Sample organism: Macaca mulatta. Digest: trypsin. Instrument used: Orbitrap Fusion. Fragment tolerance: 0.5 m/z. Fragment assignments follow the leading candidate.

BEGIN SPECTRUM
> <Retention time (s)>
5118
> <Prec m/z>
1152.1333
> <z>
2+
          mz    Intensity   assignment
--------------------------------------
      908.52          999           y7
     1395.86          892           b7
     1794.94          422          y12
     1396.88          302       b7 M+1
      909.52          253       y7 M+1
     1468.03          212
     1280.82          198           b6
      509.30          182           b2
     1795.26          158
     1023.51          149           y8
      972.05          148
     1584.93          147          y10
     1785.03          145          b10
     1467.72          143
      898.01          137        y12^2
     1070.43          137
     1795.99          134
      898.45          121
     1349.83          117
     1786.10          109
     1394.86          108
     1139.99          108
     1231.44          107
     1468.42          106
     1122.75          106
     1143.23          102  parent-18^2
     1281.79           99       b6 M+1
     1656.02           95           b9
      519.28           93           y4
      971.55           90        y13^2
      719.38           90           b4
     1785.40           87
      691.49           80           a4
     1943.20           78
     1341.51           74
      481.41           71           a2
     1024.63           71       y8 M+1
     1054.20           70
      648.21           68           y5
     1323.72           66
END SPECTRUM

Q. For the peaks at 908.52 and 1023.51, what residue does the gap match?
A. The observed gap, 114.99, agrees with the residue mass of aspartate (D), 115.03.

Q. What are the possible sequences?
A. [+304.2071]-GFPIK[+304.2071]EDFLEQSER
Posterior probability: 0.99